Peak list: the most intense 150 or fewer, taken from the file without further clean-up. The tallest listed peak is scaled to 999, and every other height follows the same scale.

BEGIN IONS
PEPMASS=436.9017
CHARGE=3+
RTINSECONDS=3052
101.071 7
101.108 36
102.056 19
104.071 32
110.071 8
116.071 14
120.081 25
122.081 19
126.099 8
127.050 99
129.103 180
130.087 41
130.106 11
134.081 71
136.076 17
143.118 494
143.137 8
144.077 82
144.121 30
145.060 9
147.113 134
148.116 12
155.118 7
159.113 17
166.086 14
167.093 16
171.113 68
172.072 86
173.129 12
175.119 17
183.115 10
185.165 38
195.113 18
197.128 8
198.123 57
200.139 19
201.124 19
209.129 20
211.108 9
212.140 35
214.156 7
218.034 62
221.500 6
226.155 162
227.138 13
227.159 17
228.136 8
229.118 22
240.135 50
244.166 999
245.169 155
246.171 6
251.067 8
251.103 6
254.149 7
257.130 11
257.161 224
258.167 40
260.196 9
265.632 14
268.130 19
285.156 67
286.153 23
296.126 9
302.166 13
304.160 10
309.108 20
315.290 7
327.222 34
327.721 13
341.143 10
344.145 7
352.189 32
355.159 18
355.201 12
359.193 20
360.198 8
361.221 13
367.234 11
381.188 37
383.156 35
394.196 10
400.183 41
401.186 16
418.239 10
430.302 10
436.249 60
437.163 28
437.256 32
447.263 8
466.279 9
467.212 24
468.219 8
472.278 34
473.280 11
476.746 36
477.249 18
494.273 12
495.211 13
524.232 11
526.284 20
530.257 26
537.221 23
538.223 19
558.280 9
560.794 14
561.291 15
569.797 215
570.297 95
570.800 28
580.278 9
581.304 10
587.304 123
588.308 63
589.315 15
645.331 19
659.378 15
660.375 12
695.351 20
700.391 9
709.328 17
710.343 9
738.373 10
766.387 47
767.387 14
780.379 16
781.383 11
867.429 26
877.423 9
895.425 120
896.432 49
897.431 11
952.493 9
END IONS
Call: GISVH(cam)ISNAEPK (0.50) or GISVHISNAE(cam)PK (0.05) or anything else (0.45)
The site of the modification is ambiguous.
Observed mass: 1307.683 Da
Matched peaks under the best match: 101.108 [imm. K], 102.056 [imm. E], 110.071 [imm. H], 129.103 [y1-H2O+], 130.087 [y1-NH3+], 130.106 [y1-H2O+ iso1], 143.118 [a2+], 144.121 [a2+ iso1], 147.113 [y1+], 148.116 [y1+ iso1], 171.113 [b2+], 173.129 [int. IS-CO], 183.115 [int. IS-H2O], 201.124 [int. IS], 226.155 [y2-H2O+], 227.138 [y2-NH3+], 227.159 [y2-H2O+ iso1], 240.135 [b3-H2O+], 244.166 [y2+], 245.169 [y2+ iso1], 246.171 [y2+ iso2], 355.201 [y3-H2O+], 381.188 [int. SVH(cam)], 476.746 [y8++], 477.249 [y8++ iso1], 494.273 [int. ISVH(cam)], 526.284 [y9++], 560.794 [y10-H2O++], 561.291 [y10-H2O++ iso1], 569.797 [y10++], 570.297 [y10++ iso1], 570.800 [y10++ iso2], 952.493 [y8+]

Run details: Sample: Homo sapiens. Sample conditions: material: induced regulatory CD4+ T cells; treatment: UV crosslinking; extract: oligo-dT RNA interactome capture eluate, RNase treated. The protease used was trypsin. Acquired on Q Exactive HF with HCD.